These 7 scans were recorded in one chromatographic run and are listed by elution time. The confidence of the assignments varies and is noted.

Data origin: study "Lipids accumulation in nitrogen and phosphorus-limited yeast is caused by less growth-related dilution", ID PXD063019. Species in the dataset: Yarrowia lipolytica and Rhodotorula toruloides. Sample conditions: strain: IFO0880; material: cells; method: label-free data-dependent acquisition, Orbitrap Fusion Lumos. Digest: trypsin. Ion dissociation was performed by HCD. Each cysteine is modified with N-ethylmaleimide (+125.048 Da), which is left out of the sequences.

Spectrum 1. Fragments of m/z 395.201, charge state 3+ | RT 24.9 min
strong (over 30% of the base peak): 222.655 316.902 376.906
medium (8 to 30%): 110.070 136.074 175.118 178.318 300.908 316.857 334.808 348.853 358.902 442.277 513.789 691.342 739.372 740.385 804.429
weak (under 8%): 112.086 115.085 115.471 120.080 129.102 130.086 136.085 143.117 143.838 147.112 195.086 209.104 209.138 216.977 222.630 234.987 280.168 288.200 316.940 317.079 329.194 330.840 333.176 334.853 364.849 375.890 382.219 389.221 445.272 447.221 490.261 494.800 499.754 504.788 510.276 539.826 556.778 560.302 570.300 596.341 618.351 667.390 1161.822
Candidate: ANGHLMLNGEK (confidence 0.90)
Fragment ions: 147.112 -> y1 +K | 333.176 -> y3 +GE | 447.221 -> y4 +N | 560.302 -> y5 +L | 691.342 -> y6 +M | 804.429 -> y7 +L | 499.754 -> y9^2+ +GH | 556.778 -> y10^2+ +N | 129.102 -> y1-H2O | 130.086 -> y1-NH3 | 110.070 -> H immonium

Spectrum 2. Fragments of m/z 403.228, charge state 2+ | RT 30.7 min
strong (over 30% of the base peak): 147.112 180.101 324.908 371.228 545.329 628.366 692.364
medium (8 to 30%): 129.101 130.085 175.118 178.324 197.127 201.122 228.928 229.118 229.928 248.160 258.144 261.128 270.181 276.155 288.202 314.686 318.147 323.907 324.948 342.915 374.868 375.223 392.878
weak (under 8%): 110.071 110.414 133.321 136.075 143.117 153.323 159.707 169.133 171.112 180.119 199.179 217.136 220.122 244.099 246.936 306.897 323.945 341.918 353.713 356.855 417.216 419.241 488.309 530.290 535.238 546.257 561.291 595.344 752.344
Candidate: LM[+15.9949]GLVEK (confidence 0.99)
Fragment ions: 147.112 -> y1 +K | 276.155 -> y2 +E | 375.223 -> y3 +V | 488.309 -> y4 +L | 545.329 -> y5 +G | 692.364 -> y6 +M[+15.9949] | 261.128 -> b2 +LM[+15.9949] | 318.147 -> b3 +G | 129.101 -> y1-H2O | 130.085 -> y1-NH3 | 258.144 -> y2-H2O | 628.366 -> y6-CH4SO | 197.127 -> b2-CH4SO | 595.344 -> b6-CH4SO | 371.228 -> precursor-CH4SO^2+ | 270.181 -> int GLV | 417.216 -> int M[+15.9949]GLV

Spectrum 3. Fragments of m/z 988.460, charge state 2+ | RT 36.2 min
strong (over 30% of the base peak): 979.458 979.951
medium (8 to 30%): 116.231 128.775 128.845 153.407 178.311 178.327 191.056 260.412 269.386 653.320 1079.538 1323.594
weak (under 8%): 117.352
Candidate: QNYGDRYPLTDQQSYK (confidence 0.60); or other (confidence 0.40)
Fragment ions: 653.320 -> y5 | 1079.538 -> y9 | 1323.594 -> b11 | 979.458 -> precursor-H2O^2+ | 979.951 -> precursor-NH3^2+

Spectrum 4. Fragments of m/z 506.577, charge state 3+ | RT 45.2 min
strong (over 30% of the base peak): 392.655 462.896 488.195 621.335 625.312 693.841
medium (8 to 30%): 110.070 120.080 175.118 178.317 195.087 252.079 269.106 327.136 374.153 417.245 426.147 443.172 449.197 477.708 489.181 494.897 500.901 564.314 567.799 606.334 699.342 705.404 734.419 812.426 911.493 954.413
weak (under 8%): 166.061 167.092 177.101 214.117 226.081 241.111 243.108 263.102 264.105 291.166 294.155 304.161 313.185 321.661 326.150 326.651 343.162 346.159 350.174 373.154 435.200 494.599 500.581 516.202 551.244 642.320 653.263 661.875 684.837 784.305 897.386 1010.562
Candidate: MHDREDLGFLER (confidence 0.99)
Fragment ions: 175.118 -> y1 +R | 304.161 -> y2 +E | 417.245 -> y3 +L | 564.314 -> y4 +F | 621.335 -> y5 +G | 734.419 -> y6 +L | 567.799 -> y9^2+ +RED | 625.312 -> y10^2+ +D | 693.841 -> y11^2+ +H | 462.896 -> y11^3+ | 269.106 -> b2 +MH | 784.305 -> b6 | 392.655 -> b6^2+ | 897.386 -> b7 +L | 449.197 -> b7^2+ | 954.413 -> b8 +G | 477.708 -> b8^2+ | 551.244 -> b9^2+ +F | 684.837 -> y11-H2O^2+ | 241.111 -> a2 | 500.901 -> precursor-NH3^3+ | 516.202 -> int DRED | 110.070 -> H immonium | 120.080 -> F immonium
Likely co-fragmented peptide: GHVNVVVIGHVDSGK (3+), giving 195.087 -> b2 | 291.166 -> y3 | 294.155 -> b3 | 606.334 -> b6 | 642.320 -> y6 | 699.342 -> y7 | 705.404 -> b7 | 812.426 -> y8 | 911.493 -> y9 | 1010.562 -> y10

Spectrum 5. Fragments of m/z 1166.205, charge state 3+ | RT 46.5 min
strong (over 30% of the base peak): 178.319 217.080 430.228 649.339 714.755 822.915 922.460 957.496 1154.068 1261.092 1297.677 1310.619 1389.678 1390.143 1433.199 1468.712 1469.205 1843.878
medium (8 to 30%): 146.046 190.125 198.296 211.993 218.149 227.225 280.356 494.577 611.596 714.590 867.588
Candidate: SEAGSEASSAVGSASASM[+15.9949]APTPSYPGSVAGGDVKPDAK (confidence 0.90)
Fragment ions: 218.149 -> y2 +AK | 430.228 -> y4 +PD | 957.496 -> y10 | 1297.677 -> y14 | 649.339 -> y14^2+ | 822.915 -> y17^2+ +PSY | 1261.092 -> y27^2+ | 1310.619 -> y28^2+ +V | 1389.678 -> y30^2+ +SA | 1433.199 -> y31^2+ +S | 1468.712 -> y32^2+ +A | 217.080 -> b2 +SE | 1469.205 -> y32^2+ M+1

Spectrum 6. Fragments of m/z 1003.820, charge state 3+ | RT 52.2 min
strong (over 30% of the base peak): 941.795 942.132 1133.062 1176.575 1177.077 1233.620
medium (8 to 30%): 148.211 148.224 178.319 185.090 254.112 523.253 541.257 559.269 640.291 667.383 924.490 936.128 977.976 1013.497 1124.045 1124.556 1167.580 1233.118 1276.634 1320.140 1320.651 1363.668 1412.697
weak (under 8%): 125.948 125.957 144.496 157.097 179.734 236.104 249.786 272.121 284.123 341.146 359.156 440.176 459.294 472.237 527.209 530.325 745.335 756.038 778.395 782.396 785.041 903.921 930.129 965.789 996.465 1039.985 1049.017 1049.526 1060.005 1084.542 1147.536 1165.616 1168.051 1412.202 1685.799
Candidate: DAPSSSLSPAAASSASDRDAQIAADHALAQK (confidence 0.99)
Fragment ions: 459.294 -> y4 | 530.325 -> y5 +A | 667.383 -> y6 +H | 924.490 -> y9 +AAD | 1165.616 -> y11 +QI | 977.976 -> y19^2+ | 1013.497 -> y20^2+ +A | 1049.017 -> y21^2+ +A | 1084.542 -> y22^2+ +A | 1133.062 -> y23^2+ +P | 1176.575 -> y24^2+ +S | 1233.118 -> y25^2+ +L | 1276.634 -> y26^2+ +S | 1320.140 -> y27^2+ +S | 1363.668 -> y28^2+ +S | 1412.202 -> y29^2+ +P | 941.795 -> y29^3+ | 284.123 -> b3 +DAP | 745.335 -> b8 | 1124.045 -> y23-H2O^2+ | 1124.556 -> y23-NH3^2+ | 1167.580 -> y24-H2O^2+ | 1168.051 -> y24-NH3^2+ | 440.176 -> b5-H2O | 527.209 -> b6-H2O | 640.291 -> b7-H2O | 157.097 -> int PS-CO | 185.090 -> int PS | 254.112 -> int PSS-H2O | 272.121 -> int PSS | 359.156 -> int PSSS | 472.237 -> int PSSSL | 559.269 -> int PSSSLS | 942.132 -> y29^3+ M+1 | 1049.526 -> y21^2+ M+1 | 1177.077 -> y24^2+ M+1 | 1233.620 -> y25^2+ M+1 | 1320.651 -> y27^2+ M+1 | 1412.697 -> y29^2+ M+1

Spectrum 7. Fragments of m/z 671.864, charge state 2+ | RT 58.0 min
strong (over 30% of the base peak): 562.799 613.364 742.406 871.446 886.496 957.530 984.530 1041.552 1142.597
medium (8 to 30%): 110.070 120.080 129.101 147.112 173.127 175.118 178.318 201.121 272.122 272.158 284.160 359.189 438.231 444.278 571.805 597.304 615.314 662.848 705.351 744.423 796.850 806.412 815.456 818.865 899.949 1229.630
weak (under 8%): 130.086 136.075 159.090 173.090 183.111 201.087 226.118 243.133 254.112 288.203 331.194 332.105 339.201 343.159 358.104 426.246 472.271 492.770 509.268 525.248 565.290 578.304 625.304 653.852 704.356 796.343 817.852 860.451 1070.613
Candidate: ISTGLEEPEVLR (confidence 0.99)
Fragment ions: 175.118 -> y1 +R | 288.203 -> y2 +L | 613.364 -> y5 +PEV | 742.406 -> y6 +E | 871.446 -> y7 +E | 984.530 -> y8 +L | 492.770 -> y8^2+ | 1041.552 -> y9 +G | 1142.597 -> y10 +T | 571.805 -> y10^2+ | 1229.630 -> y11 +S | 615.314 -> y11^2+ | 201.121 -> b2 +IS | 359.189 -> b4 +TG | 472.271 -> b5 +L | 562.799 -> y10-H2O^2+ | 183.111 -> b2-H2O | 284.160 -> b3-H2O | 173.127 -> a2 | 331.194 -> a4 | 444.278 -> a5 | 662.848 -> precursor-H2O^2+ | 243.133 -> int LE | 272.158 -> int TGL